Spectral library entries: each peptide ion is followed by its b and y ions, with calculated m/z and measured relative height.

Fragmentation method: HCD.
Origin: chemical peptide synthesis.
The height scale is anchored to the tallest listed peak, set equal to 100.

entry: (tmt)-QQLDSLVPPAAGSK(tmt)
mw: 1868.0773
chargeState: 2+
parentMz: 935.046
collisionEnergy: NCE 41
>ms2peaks
[714.3984:100.00] <b4>
[801.4304:85.99] <b5>
[856.5090:81.98] <y7>
[358.2288:68.02] <b1>
[486.2874:58.98] <b2>
[759.4562:48.00] <y6>
[914.5145:35.01] <b6>
[520.3292:31.01] <y3>
[591.3663:29.00] <y4>
[376.2757:25.00] <y1>
[599.3714:20.00] <b3>
[463.3078:16.00] <y2>
[662.4034:16.00] <y5>
[1013.5829:10.00] <b7>
[428.7581:3.00] <y7++>
[955.5774:3.00] <y8>
//

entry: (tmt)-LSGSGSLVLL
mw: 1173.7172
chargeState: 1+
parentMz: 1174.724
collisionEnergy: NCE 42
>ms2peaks
[718.3933:100.00] <b6>
[343.2543:58.01] <b1>
[631.3613:43.99] <b5>
[430.2863:30.00] <b2>
[831.4774:27.00] <b7>
[574.3398:23.00] <b4>
[487.3078:21.00] <b3>
[930.5458:5.00] <b8>
[245.1860:2.00] <y2>
//

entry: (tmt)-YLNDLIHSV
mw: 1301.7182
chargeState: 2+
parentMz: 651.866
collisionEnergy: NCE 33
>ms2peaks
[961.5556:100.00] <b6>
[848.4716:73.00] <b5>
[735.3875:54.00] <b4>
[342.1772:52.00] <y3>
[549.8109:38.99] <b7++>
[593.3269:26.00] <b8++>
[393.2336:5.00] <b1>
[506.3176:4.00] <b2>
[620.3605:4.00] <b3>
[205.1183:3.00] <y2>
[568.3453:3.00] <y5>
[455.2613:2.00] <y4>
//

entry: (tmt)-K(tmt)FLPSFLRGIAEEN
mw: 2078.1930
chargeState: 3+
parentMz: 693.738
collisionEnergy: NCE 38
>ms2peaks
[424.2939:100.00] <b3++>
[367.7519:89.11] <b2++>
[1232.6270:42.38] <y11>
[294.2177:28.27] <b1++>
[133.0608:19.57] <y1>
[589.8705:16.31] <b6++>
[587.4281:13.05] <b1>
[516.3363:10.87] <b5++>
[847.5806:10.87] <b3>
[909.5557:10.87] <b12++>
[646.4125:9.78] <b7++>
[734.4965:8.70] <b2>
[724.4631:6.52] <b8++>
[809.5159:4.35] <b10++>
[845.0344:4.35] <b11++>
[974.0770:4.35] <b13++>
[1135.5742:4.35] <y10>
[472.8203:3.26] <b4++>
[1048.5422:3.26] <y9>
[262.1034:2.17] <y2>
[788.3897:2.17] <y7>
//

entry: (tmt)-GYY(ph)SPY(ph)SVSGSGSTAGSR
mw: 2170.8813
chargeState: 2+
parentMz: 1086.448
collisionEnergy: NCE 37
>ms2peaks
[450.2550:100.00] <b2>
[780.3167:83.01] <b4>
[693.2847:81.98] <b3>
[287.1917:75.98] <b1>
[175.1190:68.02] <y1>
[866.3962:66.02] <y10>
[1392.5791:50.98] <y14>
[779.3642:42.99] <y9>
[635.3107:40.99] <y7>
[319.1725:39.99] <y3>
[390.2096:37.99] <y4>
[1052.4967:36.01] <y12>
[1479.6111:30.00] <y15>
[722.3428:24.00] <y8>
[491.2572:23.00] <y5>
[965.4647:21.00] <y11>
[1120.3992:17.00] <b6>
[1295.5264:17.00] <y13>
[262.1510:16.00] <y2>
[696.7932:14.00] <y14++>
[578.2892:13.00] <y6>
//

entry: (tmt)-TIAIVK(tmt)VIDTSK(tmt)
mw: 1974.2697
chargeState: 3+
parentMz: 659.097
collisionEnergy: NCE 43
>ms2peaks
[515.3391:100.00] <b3>
[331.2179:64.99] <b1>
[628.4232:60.01] <b4>
[444.3019:54.00] <b2>
[564.3555:50.98] <y3>
[727.4915:30.00] <b5>
[376.2757:26.00] <y1>
[542.8784:24.00] <b6++>
[679.3824:24.00] <y4>
[792.4664:24.00] <y5>
[463.3078:21.00] <y2>
[891.5349:18.99] <y6>
[706.4681:12.00] <b9++>
[592.4125:7.00] <b7++>
[674.4342:5.00] <y8++>
[340.1948:4.00] <y4++>
[624.9000:4.00] <y7++>
[648.9546:4.00] <b8++>
[766.4948:3.00] <y10++>
[730.9763:2.00] <y9++>
[1084.7494:2.00] <b6>
[1248.7927:2.00] <y7>
[823.0369:1.00] <y11++>
//

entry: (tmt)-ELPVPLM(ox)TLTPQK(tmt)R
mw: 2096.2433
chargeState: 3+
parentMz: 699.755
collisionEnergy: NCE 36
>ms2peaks
[668.4180:100.00] <b4>
[472.2969:62.99] <b2>
[359.2128:56.01] <b1>
[757.4882:31.01] <y4>
[715.4236:26.00] <y10++>
[379.2477:18.99] <y4++>
[486.3136:18.01] <y6++>
[813.4841:18.01] <y12++>
[858.5359:17.00] <y5>
[878.5549:14.00] <b6>
[175.1190:13.00] <y1>
[569.3496:13.00] <b3>
[1072.6676:13.00] <y7>
[536.8375:8.00] <y7++>
[429.7716:5.00] <y5++>
[870.0262:5.00] <y13++>
[1429.8398:5.00] <y10>
[610.3552:3.00] <y8++>
[1219.7030:3.00] <y8>
[764.9578:2.00] <y11++>
[765.4708:2.00] <b5>
[962.0731:2.00] <b13++>
[1025.5903:2.00] <b7>
[266.6920:1.00] <y2++>
[660.4354:1.00] <y3>
[1126.6379:1.00] <b8>
[1332.7871:1.00] <y9>
//

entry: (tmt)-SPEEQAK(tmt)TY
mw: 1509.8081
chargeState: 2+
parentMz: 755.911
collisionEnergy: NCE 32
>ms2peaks
[317.2022:100.00] <b1>
[1194.6204:77.00] <y8>
[614.8505:52.00] <b7++>
[665.3744:31.01] <b8++>
[711.4238:25.00] <y4>
[640.3867:24.00] <y3>
[672.3402:24.00] <b4>
[839.4824:20.00] <y5>
[543.2976:18.99] <b3>
[800.3987:18.99] <b5>
[968.5250:18.01] <y6>
[597.8138:15.00] <y8++>
[871.4359:14.00] <b6>
[1097.5676:6.00] <y7>
//

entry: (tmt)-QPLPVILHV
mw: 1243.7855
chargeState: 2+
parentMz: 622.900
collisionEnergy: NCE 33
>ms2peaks
[255.1452:100.00] <y2>
[990.6549:58.01] <b7>
[877.5709:50.00] <b6>
[764.4868:40.99] <b5>
[358.2288:28.00] <b1>
[568.3656:27.00] <b3>
[368.2292:22.00] <y3>
[564.3605:18.01] <b8++>
[481.3133:6.00] <y4>
[887.5713:5.00] <y8>
[677.4344:3.00] <y6>
[455.2816:2.00] <b2>
[665.4184:1.00] <b4>
//

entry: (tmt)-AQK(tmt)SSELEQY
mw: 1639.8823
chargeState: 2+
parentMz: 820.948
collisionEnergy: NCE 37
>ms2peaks
[545.3188:100.00] <b6++>
[666.3822:68.99] <b8++>
[601.8609:39.99] <b7++>
[730.4115:25.00] <b9++>
[1089.6305:15.00] <b6>
[480.7976:13.00] <b5++>
[301.2073:12.00] <b1>
[429.2659:11.00] <b2>
[182.0812:7.00] <y1>
[1331.7571:7.00] <b8>
[1202.7145:5.00] <b7>
[786.5238:4.00] <b3>
[310.1397:3.00] <y2>
[873.5558:3.00] <b4>
[960.5878:3.00] <b5>
[1212.6310:2.00] <y8>
[1340.6896:2.00] <y9>
//

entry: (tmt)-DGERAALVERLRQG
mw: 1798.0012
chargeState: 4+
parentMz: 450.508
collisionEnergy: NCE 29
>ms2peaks
[485.6111:100.00] <y13+++>
[471.7639:60.01] <b7++>
[345.1971:39.99] <b1>
[521.3118:39.99] <y9++>
[556.8304:39.99] <y10++>
[315.1957:20.00] <y5++>
[423.5897:20.00] <y11+++>
//